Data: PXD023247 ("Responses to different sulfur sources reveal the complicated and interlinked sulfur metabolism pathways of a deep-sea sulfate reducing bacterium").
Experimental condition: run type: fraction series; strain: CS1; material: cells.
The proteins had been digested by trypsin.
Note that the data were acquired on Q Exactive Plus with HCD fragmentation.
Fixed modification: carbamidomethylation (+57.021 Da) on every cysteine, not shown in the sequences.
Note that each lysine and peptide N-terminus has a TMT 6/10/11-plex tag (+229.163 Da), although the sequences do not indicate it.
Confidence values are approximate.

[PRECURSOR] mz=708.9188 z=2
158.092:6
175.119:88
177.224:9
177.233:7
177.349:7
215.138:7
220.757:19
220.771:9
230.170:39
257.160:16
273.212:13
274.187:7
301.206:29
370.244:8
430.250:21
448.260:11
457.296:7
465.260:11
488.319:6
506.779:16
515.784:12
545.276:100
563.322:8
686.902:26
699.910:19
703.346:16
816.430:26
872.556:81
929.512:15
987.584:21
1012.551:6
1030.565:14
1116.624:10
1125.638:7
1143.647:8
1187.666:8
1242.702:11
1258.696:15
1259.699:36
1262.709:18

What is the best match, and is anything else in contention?
AEDGTILTLVR 99%

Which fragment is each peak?
y1-17 = 158.092, y1 = 175.119, internal-TI = 215.138, intact tag = 230.170, y2-17 = 257.160, a1 = 273.212, y2 = 274.187, b1 = 301.206, y3-17 = 370.244, b2 = 430.250, y4 = 488.319, b3 = 545.276, parent-18^2+ = 699.910, b5 = 703.346, b6 = 816.430, y8 = 872.556, b7 = 929.512, y9 = 987.584, b8-18 = 1012.551, b8 = 1030.565, y10 = 1116.624, b9-18 = 1125.638, b9 = 1143.647